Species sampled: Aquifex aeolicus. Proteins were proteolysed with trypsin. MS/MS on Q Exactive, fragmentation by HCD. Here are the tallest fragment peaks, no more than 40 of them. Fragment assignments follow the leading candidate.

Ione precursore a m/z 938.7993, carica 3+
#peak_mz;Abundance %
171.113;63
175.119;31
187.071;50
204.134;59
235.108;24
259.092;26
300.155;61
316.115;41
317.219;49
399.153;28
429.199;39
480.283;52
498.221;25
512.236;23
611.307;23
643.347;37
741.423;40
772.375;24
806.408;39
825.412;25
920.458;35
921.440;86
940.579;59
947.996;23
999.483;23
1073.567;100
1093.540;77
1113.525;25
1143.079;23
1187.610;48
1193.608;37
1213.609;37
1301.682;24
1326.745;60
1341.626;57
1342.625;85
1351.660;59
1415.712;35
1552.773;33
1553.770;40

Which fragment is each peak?
204.134 y2 +GK
317.219 y3 +I
480.283 y4 +Y
643.347 y5 +Y
806.408 y6 +Y
1073.567 y9 +PGL
1187.610 y10 +N
1415.712 y12 +DI
1552.773 y13 +H
1093.540 y18++
1143.079 y19++ +V
1193.608 y20++ +T
171.113 b2 +IG
300.155 b3 +E
429.199 b4 +E
512.236 b5-H2O
611.307 b6-H2O
187.071 internal GE
259.092 internal EE
316.115 internal GEE
1553.770 y13 13C

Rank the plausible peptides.
IGEETVYELDLHDINPGLYYYIGK, probability 0.99